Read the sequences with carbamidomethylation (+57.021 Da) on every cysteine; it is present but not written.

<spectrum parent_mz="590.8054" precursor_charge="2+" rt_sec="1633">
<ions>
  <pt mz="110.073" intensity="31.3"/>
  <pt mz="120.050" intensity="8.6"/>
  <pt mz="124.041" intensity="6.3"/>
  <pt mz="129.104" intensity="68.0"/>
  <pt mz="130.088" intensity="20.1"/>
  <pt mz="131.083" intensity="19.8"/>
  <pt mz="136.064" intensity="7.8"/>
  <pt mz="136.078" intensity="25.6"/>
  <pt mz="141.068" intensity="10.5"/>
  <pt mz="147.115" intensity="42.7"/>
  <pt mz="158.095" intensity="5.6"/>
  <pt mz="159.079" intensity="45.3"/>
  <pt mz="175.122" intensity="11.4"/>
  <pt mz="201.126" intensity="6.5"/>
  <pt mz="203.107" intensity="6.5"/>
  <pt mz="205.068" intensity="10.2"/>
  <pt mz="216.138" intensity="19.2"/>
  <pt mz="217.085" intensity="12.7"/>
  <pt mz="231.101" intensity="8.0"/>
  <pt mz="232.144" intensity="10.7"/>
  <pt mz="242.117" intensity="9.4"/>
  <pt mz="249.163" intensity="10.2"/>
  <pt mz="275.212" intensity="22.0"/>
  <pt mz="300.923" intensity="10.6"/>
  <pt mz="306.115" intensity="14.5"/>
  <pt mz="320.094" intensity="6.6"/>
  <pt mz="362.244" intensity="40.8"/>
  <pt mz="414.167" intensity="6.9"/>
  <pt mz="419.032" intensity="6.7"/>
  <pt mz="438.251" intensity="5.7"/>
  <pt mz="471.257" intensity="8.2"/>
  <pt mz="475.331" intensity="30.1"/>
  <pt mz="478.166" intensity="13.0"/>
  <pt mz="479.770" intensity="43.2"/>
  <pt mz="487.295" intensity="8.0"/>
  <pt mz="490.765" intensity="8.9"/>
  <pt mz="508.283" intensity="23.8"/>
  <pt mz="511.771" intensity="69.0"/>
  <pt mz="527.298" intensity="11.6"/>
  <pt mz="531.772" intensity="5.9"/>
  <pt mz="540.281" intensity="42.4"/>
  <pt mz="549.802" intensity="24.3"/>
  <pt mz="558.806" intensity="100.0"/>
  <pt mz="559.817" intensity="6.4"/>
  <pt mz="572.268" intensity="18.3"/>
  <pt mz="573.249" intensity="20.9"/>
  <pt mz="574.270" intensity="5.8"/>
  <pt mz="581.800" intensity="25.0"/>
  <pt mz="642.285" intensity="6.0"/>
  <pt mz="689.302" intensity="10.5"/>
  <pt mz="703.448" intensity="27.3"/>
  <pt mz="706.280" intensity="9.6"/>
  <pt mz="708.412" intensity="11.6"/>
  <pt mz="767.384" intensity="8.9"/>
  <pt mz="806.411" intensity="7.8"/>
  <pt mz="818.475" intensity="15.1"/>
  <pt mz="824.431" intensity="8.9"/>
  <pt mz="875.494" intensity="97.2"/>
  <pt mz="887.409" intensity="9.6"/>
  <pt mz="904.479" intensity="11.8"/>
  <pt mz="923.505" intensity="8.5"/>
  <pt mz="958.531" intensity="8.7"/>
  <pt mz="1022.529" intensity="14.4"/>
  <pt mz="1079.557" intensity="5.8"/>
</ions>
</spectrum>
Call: TGM(ox)GDIDISKK
How sure: high, 99%
Calculated mass: 1179.5805 Da; Precursor mass error: +13.3 ppm; Intensity explained: 72%; Backbone bonds with an ion: 9 of 10; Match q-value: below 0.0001; Observed mass: 1179.596 Da
Peak labels:
147.115: y1
275.212: y2
362.244: y3
475.331: y4
703.448: y6
818.475: y7
875.494: y8
438.251: y8++
1022.529: y9
511.771: y9++
1079.557: y10
540.281: y10++
159.079: b2
306.115: b3
478.166: b5
706.280: b7
129.104: y1-H2O
130.088: y1-NH3
958.531: y9-CH4SO
479.770: y9-CH4SO++
508.283: y10-CH4SO++
531.772: y10-NH3++
141.068: b2-H2O
242.117: b3-CH4SO
414.167: b5-CH4SO
642.285: b7-CH4SO
131.083: a2
558.806: p-CH4SO++
581.800: p-H2O++
201.126: int IS
205.068: int GM(ox)
216.138: int SK
320.094: int M(ox)GD

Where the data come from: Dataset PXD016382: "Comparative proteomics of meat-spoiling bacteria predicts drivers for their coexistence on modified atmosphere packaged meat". Conditions of this sample: material: bacterial cells; medium: meat simulation medium; time: exponential growth phase. Digest: trypsin. Fragment spectra were generated by HCD and measured on Q Exactive HF-X.